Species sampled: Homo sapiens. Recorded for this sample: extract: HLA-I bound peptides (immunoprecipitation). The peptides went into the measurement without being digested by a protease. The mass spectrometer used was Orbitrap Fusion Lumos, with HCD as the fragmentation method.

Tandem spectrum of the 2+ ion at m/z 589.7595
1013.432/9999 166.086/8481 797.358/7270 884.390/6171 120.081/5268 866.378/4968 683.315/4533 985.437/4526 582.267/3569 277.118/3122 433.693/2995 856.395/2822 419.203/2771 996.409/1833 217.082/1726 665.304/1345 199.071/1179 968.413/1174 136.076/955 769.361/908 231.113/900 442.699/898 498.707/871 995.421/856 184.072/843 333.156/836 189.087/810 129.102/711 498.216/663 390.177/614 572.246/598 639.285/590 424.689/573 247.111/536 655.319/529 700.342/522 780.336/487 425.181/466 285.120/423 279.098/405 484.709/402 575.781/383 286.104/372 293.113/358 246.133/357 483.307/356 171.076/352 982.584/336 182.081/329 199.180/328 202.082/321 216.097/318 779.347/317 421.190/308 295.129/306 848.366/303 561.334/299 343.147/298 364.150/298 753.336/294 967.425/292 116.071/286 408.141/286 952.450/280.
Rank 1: RFDYTNSEF
How sure: very strong
Mods: none | Chemical formula: C53H71N13O18 | Monoisotopic mass: 1177.5040 Da | Mass error: +0.4 ppm | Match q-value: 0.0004 | Protein: Cytochrome P450 2U1 (CYP2U1, Q7Z449) | Position in protein: 240-248 | Measured neutral mass: 1177.504 Da | Order taken from the database: R1-D3
Explained peaks: imm F 120.081 | imm Y 136.076 | y1 166.086 | internal NS-18 184.072 | internal SE-28 189.087 | internal SE-18 199.071 | internal NS 202.082 | internal TN 216.097 | internal SE 217.082 | y2-18 277.118 | internal DY 279.098 | y2 295.129 | b5-18(2+) 333.156 | y3-18 364.150 | b6-18(2+) 390.177 | b3 419.203 | b7-18(2+) 433.693 | b7(2+) 442.699 | b8-18(2+) 498.216 | b8-17(2+) 498.707 | b4 582.267 | a5 655.319 | b5-18 665.304 | b5 683.315 | a6 769.361 | b6-18 779.347 | b6-17 780.336 | b6 797.358 | a7 856.395 | b7-18 866.378 | b7 884.390 | a8 985.437 | b8-18 995.421 | b8-17 996.409 | b8 1013.432